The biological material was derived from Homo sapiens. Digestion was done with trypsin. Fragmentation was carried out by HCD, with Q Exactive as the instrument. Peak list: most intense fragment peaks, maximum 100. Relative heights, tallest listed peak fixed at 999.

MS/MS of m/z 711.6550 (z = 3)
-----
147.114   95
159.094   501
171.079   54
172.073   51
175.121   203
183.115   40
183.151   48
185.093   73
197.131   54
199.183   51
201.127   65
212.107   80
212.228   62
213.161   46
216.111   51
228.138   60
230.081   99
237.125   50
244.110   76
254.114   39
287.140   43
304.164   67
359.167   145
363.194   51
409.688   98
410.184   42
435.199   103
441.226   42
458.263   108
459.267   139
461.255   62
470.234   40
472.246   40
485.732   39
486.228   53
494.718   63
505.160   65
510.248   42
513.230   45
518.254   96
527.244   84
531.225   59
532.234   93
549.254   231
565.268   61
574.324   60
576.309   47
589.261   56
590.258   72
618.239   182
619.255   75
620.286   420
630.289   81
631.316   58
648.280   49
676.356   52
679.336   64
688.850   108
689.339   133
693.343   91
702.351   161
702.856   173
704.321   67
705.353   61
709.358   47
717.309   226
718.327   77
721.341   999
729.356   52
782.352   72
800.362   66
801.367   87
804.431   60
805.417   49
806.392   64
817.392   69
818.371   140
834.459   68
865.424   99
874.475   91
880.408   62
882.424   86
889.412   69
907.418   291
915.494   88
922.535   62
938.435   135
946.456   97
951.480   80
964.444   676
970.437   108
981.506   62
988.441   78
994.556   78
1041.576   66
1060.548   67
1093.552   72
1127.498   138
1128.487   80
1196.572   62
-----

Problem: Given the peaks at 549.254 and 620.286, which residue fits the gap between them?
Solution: The interval measures 71.032 and matches alanine (A), residue mass 71.037.

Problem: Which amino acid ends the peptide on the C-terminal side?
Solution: Arginine (R)

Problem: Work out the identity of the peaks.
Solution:
175.12: y1
304.16: y2
435.20: y3
549.25: y4
620.29: y5
721.34: y6
907.42: y7
964.44: y8
1127.50: y9
185.09: b2
505.16: b4
618.24: b5
717.31: b6
818.37: b7
287.14: y2-17
531.23: y4-18
532.23: y4-17
704.32: y6-17
889.41: y7-18
806.39: y14-17^2
800.36: b7-18
988.44: b9-18
183.12: int(VT-18)
201.13: int(VT)
213.16: int(IV)
244.11: int(GW)
159.09: immonium W

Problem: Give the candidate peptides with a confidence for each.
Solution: SPC[Carbamidomethyl]C[Carbamidomethyl]IVTSTYGWTANMER
Probability: 0.99